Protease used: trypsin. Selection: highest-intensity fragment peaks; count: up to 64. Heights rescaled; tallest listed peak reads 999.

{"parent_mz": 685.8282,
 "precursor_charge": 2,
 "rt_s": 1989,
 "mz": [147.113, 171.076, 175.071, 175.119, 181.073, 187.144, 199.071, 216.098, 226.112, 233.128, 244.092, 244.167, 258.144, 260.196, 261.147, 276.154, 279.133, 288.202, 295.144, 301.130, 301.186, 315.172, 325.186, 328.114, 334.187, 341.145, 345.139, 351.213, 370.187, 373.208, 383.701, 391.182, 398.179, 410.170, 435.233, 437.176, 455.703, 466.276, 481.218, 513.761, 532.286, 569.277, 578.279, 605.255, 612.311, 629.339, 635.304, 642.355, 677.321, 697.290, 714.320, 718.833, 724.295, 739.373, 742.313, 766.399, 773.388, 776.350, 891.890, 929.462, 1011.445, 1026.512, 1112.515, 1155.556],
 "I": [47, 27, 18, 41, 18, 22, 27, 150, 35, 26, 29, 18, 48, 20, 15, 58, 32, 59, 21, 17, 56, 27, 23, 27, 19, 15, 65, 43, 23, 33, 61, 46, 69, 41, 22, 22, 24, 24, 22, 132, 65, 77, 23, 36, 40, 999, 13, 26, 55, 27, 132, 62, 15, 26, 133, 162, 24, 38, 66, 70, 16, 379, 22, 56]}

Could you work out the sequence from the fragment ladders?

Charge 2+ and m/z 685.8282 put the neutral mass of the precursor at 1369.642 Da.

y ions: C-terminus first, starting mass water plus a proton (19.018):
y2 279.133: +260.115 = perhaps L/I + M(+15.99), or P + Y (order unknown)
y3 435.233: +156.100 = R
y4 532.286: +97.053 = P
y5 629.339: +97.053 = P
y6 766.399: +137.060 = H
y7 929.462: +163.063 = Y
y8 1026.512: +97.050 = P
y9 1155.556: +129.044 = E
Intact peptide (MH+) less the final y ion: 215.09 = perhaps N + T, or Q + S (order unknown)

b ladder, read from the N-terminal end, beginning with a proton (1.007):
b2 216.098: +215.091 = perhaps N + T, or Q + S (order unknown)
b3 345.139: +129.041 = E
b5 605.255: +260.116 = perhaps L/I + M(+15.99), or P + Y (order unknown)
b6 742.313: +137.058 = H

Sequence with mass gaps: {215.091}EPYHPPR{260.115}.

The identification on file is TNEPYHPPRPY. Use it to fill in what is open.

TN weighs 215.091, for the gap of 215.091.
PY weighs 260.116, for the gap of 260.115.
Peptide mass: 1369.641 Da (calculated).

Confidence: 99%
Labelled peaks:
279.133: y2
435.233: y3
532.286: y4
629.339: y5
315.172: y5++
766.399: y6
383.701: y6++
929.462: y7
1026.512: y8
513.761: y8++
1155.556: y9
578.279: y9++
635.304: y10++
216.098: b2
345.139: b3
605.255: b5
742.313: b6
612.311: y5-NH3
569.277: y9-H2O++
199.071: b2-NH3
328.114: b3-NH3
714.320: a6
244.092: internal NE
301.130: internal YH
341.145: internal NEP
351.213: internal PPR
398.179: internal PYH